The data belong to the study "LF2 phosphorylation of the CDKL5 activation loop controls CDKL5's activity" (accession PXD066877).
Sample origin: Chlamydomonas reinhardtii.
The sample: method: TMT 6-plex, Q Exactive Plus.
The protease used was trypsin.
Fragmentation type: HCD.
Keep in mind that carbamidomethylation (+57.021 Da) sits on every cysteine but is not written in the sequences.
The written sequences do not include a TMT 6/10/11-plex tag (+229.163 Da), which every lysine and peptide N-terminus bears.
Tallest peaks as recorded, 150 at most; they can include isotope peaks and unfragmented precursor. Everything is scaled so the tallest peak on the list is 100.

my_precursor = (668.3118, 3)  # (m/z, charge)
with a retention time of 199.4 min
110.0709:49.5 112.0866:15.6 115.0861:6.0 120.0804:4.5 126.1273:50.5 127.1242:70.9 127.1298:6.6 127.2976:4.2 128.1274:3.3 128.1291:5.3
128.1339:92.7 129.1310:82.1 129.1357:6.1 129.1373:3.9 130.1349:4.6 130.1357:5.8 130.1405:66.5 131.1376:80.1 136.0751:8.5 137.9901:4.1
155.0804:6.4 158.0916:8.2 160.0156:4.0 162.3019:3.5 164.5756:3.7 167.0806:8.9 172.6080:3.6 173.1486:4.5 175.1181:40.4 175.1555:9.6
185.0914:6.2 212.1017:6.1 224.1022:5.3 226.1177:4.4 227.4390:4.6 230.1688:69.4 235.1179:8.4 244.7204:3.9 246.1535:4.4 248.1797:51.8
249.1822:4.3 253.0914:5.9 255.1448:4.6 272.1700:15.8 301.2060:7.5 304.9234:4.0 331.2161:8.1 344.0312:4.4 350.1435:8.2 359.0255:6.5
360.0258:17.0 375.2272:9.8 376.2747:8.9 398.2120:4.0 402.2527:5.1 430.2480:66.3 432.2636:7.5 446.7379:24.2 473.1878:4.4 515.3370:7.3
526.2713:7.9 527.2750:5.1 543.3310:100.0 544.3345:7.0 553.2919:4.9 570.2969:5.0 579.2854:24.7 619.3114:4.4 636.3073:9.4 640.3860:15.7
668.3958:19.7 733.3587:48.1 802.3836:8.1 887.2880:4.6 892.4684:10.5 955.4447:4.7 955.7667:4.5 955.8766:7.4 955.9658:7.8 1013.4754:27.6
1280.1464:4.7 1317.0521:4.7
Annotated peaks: 175.1181 y1, 579.2854 y5, 636.3073 y6, 733.3587 y7, 301.2060 b1, 430.2480 b2, 543.3310 b3, 640.3860 b4, 892.4684 b6, 446.7379 b6^2+, 158.0916 y1-NH3, 802.3836 y8-H3PO4, 1013.4754 y10-H3PO4, 402.2527 a2, 515.3370 a3, 155.0804 int. PG, 167.0806 int. PS-H2O, 185.0914 int. PS, 212.1017 int. PN, 235.1179 int. PH, 253.0914 int. HD, 350.1435 int. PHD, 110.0709 Imm-H, 112.0866 Imm-R-NH3, 136.0751 Imm-Y, 230.1688 cleaved tag, 126.1273 reporter, 127.1242 reporter, 127.1298 reporter, 128.1274 reporter, 128.1291 reporter, 128.1339 reporter, 129.1310 reporter, 129.1357 reporter, 129.1373 reporter, 130.1349 reporter, 130.1357 reporter, 130.1405 reporter, 131.1376 reporter, 544.3345 b3 isotope
Best match: AELPHDPNS(ph)PGPSGYR
Match probability: 99%
Formula: C81[13C]4H129N23[15N]O30P | Precursor mass error: -0.6 ppm | Protein's organism: Chlamydomonas reinhardtii | Residues whose order the peaks leave open: H5-D6, P7-S9, P12-Y15